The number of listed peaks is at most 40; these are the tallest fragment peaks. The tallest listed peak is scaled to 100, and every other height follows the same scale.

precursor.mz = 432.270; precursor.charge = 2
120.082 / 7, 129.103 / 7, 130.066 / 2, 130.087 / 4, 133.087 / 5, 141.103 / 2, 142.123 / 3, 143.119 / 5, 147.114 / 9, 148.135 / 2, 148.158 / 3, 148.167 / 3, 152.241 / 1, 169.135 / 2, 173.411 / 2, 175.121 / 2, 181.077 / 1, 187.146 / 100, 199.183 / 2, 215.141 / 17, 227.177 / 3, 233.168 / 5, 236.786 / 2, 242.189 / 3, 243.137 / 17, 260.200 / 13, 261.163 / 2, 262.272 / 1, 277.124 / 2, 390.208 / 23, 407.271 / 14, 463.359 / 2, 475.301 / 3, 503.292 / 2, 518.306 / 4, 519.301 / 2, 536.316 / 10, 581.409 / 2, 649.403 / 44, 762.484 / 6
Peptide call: TLLEFLK 99%
Modified residues: none; Formula: C42H70N8O11; Calculated monoisotopic mass: 862.5164 Da; Share of listed intensity explained: 87%; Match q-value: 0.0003; Organism: Homo sapiens; Residues the ladder does not order: none
Marked peaks:
120.082 / 7 imm(F), 129.103 / 7 y_1-H2O, 130.066 / 2 ?, 130.087 / 4 y_1-NH3, 133.087 / 5 ?, 141.103 / 2 ?, 142.123 / 3 ?, 143.119 / 5 ?, 147.114 / 9 y_1, 148.135 / 2 ?, 148.158 / 3 ?, 148.167 / 3 ?, 152.241 / 1 ?, 169.135 / 2 ?, 173.411 / 2 ?, 175.121 / 2 ?, 181.077 / 1 ?, 187.146 / 100 a_2, 199.183 / 2 LL-CO internal, 215.141 / 17 b_2, 227.177 / 3 LL internal, 233.168 / 5 FL-CO internal, 236.786 / 2 ?, 242.189 / 3 y_2-H2O, 243.137 / 17 LE internal, 260.200 / 13 y_2, 261.163 / 2 FL internal, 262.272 / 1 ?, 277.124 / 2 EF internal, 390.208 / 23 LEF internal, 407.271 / 14 y_3, 463.359 / 2 ?, 475.301 / 3 ?, 503.292 / 2 LLEF internal, 518.306 / 4 y_4-H2O, 519.301 / 2 ?, 536.316 / 10 y_4, 581.409 / 2 ?, 649.403 / 44 y_5, 762.484 / 6 y_6

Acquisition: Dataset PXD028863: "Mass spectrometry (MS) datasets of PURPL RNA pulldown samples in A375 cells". Species of origin: Homo sapiens. Recorded for this sample: strain: A375; material: cell lysate; treatment: RNA pulldown bait PURPL RNA; extract: RNA pulldown, in-gel trypsin digest. Digestion enzyme: trypsin. Peptides were fragmented with HCD and the spectra were recorded on Orbitrap Fusion.